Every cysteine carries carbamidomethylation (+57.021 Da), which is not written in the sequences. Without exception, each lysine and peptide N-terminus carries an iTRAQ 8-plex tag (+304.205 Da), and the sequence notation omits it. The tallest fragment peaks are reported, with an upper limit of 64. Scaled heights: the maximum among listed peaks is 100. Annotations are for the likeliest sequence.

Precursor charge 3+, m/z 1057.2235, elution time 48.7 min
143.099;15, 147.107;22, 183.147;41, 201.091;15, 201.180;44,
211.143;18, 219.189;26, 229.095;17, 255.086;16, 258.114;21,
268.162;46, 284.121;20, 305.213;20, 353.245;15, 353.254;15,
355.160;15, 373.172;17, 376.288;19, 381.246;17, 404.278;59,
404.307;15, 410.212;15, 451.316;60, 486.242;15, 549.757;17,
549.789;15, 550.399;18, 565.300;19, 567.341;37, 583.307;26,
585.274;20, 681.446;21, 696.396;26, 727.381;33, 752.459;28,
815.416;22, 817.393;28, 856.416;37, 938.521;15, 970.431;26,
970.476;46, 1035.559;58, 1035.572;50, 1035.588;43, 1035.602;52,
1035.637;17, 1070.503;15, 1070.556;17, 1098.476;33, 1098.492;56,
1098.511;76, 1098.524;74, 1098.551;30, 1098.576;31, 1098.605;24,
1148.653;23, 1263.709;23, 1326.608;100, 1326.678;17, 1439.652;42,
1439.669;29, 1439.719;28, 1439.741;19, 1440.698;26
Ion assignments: 451.32 (y1+ +K), 752.46 (y4+ +AMV), 938.52 (y6+ +GE), 1035.59 (y7+ +P), 1148.65 (y8+ +I), 1263.71 (y9+ +D), 404.28 (b1+ +V), 567.34 (b2+ +Y), 727.38 (b3+ +C), 856.42 (b4+ +E), 970.48 (b5+ +N), 1098.52 (b6+ +Q), 1326.61 (b8+ +PM), 1439.72 (b9+ +L), 376.29 (a1+), 284.12 (int(PGE)), 355.16 (int(PGEA)), 373.17 (int(GLSD)), 381.25 (int(LPIG)), 583.31 (int(PIGLSD)), 305.21 (intact tag)
Putative IDs:
* VYCENQPMLPIGLSDIPGEAMVK | very strong, 99%
Modified residues: only the fixed ones | Formula: C126[13C]14H229N33[15N]2O41S3 | Calculated mass: 3168.6483 Da | Precursor error: +0.1 ppm | Matched intensity: 39% | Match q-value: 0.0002 | Protein match: Casein kinase II subunit beta (A0ABI7ZHL7) | Position in protein: 132-154 | Precursor neutral mass: 3168.649 Da

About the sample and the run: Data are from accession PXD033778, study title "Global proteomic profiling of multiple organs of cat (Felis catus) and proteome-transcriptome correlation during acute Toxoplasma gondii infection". Source species: Felis catus. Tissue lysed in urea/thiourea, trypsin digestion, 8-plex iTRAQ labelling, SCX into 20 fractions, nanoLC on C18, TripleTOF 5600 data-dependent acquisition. Conditions of this sample: time: 7 days post-infection. Proteolysis was carried out with trypsin. Mass spectrometer: TripleTOF 5600.